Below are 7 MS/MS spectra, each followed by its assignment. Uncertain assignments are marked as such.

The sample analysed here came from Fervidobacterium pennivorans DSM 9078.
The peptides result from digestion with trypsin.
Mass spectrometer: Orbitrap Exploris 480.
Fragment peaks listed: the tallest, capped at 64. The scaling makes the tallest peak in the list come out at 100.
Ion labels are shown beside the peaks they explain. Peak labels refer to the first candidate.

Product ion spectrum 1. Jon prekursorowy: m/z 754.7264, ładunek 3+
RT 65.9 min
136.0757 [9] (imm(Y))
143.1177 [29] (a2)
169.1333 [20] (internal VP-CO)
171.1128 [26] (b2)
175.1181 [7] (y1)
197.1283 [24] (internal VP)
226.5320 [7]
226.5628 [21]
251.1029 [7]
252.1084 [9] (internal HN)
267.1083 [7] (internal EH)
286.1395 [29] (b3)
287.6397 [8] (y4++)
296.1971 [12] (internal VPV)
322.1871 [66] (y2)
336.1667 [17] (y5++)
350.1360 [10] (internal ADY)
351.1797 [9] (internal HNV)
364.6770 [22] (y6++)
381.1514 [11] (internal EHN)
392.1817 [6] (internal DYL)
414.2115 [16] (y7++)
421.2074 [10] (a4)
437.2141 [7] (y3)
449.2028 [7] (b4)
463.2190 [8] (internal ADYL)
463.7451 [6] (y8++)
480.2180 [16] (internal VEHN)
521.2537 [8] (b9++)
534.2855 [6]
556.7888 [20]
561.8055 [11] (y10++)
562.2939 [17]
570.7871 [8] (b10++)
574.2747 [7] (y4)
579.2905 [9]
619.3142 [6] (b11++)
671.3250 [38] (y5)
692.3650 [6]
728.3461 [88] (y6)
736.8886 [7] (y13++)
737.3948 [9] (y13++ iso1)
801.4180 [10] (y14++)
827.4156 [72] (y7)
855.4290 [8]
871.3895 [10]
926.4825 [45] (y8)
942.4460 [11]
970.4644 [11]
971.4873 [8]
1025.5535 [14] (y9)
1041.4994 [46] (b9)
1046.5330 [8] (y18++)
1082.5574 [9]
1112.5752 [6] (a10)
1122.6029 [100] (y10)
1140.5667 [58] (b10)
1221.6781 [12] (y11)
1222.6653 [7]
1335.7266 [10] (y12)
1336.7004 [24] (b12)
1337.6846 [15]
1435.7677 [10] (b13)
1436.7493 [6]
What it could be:
#1 VADYLVEHNVPVVVGPHDFR (firm, 99%)
Mods: none
Mass error: -0.9 ppm
Explained intensity: 85%
Backbone bonds with an ion: 17 of 19
Neutral mass: 2261.157 Da
Residues whose order the peaks leave open: V1-A2, L5-V6

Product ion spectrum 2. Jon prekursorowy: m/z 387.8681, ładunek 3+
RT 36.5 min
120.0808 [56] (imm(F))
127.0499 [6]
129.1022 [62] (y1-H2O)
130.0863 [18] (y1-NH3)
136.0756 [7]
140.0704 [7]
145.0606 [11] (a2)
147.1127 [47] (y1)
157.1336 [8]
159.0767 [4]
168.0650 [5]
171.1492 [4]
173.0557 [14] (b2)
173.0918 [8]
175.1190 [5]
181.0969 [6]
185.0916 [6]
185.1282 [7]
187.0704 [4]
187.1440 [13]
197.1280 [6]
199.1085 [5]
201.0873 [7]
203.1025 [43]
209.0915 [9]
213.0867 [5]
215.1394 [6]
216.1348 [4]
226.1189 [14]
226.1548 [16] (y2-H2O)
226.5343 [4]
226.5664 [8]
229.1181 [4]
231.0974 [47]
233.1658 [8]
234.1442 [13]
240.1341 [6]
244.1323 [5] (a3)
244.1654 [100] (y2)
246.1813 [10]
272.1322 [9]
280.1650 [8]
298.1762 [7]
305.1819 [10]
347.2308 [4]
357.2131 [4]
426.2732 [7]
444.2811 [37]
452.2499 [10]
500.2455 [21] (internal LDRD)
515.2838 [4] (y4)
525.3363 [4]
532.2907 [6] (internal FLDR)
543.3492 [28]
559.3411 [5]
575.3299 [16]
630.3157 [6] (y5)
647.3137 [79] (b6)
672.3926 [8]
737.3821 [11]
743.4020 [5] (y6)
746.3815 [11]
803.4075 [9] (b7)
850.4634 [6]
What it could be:
#1 DGVFLDRDPK (firm, 99%)
Mods: none
Mass error: -0.1 ppm
Explained intensity: 50%
Backbone bonds with an ion: 7 of 9
Neutral mass: 1160.582 Da
Residues whose order the peaks leave open: D1-G2, V3-F4

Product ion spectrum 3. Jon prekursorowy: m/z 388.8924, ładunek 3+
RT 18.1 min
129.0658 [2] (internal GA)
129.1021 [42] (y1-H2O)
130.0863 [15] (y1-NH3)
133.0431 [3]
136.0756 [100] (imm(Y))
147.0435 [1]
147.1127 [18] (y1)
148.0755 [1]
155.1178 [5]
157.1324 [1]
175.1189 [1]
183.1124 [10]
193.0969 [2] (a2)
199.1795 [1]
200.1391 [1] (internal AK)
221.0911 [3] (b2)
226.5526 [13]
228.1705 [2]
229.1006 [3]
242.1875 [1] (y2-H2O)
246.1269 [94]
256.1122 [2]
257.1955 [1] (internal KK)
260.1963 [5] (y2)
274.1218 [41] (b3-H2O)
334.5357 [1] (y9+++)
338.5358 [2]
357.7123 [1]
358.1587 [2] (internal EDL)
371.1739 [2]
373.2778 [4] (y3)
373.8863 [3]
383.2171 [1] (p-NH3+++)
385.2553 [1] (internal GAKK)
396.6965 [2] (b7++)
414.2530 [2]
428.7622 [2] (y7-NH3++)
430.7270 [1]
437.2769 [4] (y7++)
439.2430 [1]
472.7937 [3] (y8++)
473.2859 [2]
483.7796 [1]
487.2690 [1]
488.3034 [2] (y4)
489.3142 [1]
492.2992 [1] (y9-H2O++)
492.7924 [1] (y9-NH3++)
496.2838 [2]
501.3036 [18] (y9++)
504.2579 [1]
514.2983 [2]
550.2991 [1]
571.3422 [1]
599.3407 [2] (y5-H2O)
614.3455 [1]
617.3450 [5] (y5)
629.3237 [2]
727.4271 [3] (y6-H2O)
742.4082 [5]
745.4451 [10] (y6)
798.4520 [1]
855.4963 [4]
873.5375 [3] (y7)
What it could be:
#1 YGAKKEDLLK (firm, 99%)
Mods: none
Mass error: +0.3 ppm
Explained intensity: 62%
Backbone bonds with an ion: 9 of 9
Neutral mass: 1163.655 Da
Residues whose order the peaks leave open: none

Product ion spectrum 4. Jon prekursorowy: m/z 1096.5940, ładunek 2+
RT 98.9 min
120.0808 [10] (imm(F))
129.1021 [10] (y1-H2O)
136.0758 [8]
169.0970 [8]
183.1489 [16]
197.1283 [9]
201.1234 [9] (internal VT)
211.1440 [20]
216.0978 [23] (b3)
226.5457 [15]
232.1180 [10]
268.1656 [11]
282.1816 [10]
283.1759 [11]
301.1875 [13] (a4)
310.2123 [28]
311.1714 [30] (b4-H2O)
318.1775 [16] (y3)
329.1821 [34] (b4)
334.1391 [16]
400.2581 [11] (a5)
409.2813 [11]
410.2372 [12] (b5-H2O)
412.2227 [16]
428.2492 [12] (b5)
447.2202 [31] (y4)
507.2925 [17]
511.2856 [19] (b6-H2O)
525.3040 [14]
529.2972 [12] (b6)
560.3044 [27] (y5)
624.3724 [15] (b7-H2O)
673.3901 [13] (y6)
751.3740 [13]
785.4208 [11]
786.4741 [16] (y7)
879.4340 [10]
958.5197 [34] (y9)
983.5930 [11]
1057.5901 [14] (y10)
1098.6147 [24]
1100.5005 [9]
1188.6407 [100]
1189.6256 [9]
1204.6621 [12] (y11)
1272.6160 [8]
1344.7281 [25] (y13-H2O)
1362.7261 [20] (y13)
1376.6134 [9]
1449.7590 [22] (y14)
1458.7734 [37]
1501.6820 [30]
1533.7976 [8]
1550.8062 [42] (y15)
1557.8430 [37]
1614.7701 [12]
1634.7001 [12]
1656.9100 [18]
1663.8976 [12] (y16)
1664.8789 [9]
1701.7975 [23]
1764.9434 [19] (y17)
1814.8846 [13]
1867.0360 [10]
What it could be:
#1 GGTLVTITSGTFVGDLLIENGK (fair, 75%)
#2 GGTLVTITSGTFVGDILIENGK (speculative, 25%)
The I/L forms fit the peaks equally well.
Neutral mass: 2191.173 Da

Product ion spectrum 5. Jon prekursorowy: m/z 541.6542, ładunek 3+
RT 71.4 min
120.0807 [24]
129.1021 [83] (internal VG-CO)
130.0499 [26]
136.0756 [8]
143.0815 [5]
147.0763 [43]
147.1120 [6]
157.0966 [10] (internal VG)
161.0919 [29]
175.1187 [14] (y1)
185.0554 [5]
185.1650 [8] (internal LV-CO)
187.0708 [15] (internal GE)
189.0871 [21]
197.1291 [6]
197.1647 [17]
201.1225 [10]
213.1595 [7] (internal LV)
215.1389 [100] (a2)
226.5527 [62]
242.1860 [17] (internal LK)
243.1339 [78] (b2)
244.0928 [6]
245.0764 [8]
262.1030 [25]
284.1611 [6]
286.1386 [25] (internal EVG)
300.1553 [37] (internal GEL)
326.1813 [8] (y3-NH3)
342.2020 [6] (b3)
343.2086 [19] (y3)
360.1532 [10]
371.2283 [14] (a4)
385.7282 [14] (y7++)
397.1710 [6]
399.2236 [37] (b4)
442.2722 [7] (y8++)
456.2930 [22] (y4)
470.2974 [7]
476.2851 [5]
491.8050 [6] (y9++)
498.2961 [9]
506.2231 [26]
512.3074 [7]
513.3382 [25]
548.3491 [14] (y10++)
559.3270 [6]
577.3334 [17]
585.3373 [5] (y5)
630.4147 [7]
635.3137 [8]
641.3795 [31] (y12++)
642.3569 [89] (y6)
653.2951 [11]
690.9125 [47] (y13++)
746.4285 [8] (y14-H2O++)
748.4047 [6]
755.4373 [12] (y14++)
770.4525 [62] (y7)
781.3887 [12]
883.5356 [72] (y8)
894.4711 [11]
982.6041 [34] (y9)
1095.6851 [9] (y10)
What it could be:
#1 LEVGELVLKGEIPAR (firm, 99%)
Mods: none
Mass error: +0.3 ppm
Explained intensity: 65%
Backbone bonds with an ion: 13 of 14
Neutral mass: 1621.941 Da
Residues whose order the peaks leave open: P13-A14

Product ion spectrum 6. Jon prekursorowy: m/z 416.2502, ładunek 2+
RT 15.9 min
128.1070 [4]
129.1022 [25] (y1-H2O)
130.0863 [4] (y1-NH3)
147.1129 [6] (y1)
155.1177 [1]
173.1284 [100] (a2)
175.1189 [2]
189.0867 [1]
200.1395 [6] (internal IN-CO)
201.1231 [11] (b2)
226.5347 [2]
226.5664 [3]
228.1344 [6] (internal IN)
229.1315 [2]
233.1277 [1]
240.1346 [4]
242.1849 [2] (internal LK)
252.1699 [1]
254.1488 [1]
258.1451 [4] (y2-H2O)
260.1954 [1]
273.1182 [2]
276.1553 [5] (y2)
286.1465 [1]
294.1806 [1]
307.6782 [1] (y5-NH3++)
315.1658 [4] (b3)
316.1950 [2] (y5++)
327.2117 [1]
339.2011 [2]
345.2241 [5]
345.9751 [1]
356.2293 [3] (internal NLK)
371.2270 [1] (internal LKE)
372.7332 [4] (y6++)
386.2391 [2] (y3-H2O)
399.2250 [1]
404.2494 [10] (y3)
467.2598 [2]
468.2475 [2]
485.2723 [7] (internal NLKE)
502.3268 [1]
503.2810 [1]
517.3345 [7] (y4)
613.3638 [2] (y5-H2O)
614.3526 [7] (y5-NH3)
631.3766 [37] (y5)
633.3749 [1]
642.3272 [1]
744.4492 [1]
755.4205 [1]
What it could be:
#1 SINLKEK (firm, 99%)
Mods: none
Mass error: -0.4 ppm
Explained intensity: 84%
Backbone bonds with an ion: 6 of 6
Neutral mass: 830.486 Da
Residues whose order the peaks leave open: none

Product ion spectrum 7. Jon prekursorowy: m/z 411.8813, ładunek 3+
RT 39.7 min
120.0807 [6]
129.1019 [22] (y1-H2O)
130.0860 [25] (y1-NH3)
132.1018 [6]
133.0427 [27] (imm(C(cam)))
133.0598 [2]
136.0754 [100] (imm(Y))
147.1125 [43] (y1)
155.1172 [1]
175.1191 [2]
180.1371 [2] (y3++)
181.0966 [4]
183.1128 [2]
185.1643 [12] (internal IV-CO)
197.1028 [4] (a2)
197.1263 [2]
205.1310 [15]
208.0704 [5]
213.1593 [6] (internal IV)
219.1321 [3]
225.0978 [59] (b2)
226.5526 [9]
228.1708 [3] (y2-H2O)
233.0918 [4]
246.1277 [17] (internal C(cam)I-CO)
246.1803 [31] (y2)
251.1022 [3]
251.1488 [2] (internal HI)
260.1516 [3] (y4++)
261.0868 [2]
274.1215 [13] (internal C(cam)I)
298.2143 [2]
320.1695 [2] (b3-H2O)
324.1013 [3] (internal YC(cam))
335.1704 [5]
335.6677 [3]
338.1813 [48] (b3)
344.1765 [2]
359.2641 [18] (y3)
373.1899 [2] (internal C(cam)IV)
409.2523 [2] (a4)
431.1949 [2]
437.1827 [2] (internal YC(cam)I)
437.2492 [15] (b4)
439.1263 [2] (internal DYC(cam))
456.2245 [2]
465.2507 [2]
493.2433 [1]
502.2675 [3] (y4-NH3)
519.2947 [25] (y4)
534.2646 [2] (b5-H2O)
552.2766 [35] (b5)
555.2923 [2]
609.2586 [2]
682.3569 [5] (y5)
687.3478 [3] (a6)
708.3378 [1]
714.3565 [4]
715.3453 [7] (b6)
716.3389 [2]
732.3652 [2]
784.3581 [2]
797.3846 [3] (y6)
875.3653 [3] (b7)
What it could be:
#1 SHIVDYC(cam)IVK (firm, 99%)
Mods: carbamidomethylation on C7
Mass error: -0.2 ppm
Explained intensity: 85%
Backbone bonds with an ion: 8 of 9
Neutral mass: 1232.622 Da
Residues whose order the peaks leave open: S1-H2